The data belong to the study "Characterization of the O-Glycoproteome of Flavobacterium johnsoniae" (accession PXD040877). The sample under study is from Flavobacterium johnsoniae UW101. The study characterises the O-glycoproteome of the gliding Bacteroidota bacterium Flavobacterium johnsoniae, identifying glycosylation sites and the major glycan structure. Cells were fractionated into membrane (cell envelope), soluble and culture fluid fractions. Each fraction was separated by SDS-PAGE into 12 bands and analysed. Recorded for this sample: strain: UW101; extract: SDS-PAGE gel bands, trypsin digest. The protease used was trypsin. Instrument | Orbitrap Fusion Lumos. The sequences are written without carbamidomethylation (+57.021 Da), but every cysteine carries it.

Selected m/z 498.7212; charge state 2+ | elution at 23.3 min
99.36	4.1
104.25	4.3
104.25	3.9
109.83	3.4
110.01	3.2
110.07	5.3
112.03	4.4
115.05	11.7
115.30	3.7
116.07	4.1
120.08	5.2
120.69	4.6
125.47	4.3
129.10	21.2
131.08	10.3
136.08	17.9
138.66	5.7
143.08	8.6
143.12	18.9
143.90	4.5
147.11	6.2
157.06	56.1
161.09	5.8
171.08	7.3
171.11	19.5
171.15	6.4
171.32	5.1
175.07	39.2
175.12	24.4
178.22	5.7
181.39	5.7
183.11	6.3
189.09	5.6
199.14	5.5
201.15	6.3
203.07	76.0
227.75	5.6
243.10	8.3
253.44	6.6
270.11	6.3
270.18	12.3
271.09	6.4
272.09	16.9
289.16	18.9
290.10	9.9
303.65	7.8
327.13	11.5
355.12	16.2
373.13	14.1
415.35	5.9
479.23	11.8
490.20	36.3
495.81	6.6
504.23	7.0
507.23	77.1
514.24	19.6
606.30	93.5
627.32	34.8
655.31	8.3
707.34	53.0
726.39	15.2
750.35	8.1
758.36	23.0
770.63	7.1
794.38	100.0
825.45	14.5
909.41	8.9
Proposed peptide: SDSTVW[+31.9898]NR, 90%
PTMs: dioxidation on W6
Calculated monoisotopic mass: 995.4308 Da
Precursor error: -3.0 ppm
Cleavages seen: 7 of 7
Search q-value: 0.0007
Organism: Flavobacterium johnsoniae
Assignments:
  161.09 int. ST-28
  171.08 int. ST-18
  175.07 a2
  175.12 y1
  189.09 int. ST
  203.07 b2
  272.09 b3-18
  289.16 y2
  290.10 b3
  303.65 y4^2
  373.13 b4-18
  490.20 parent-17^2
  507.23 y3
  606.30 y4
  707.34 y5
  794.38 y6
  909.41 y7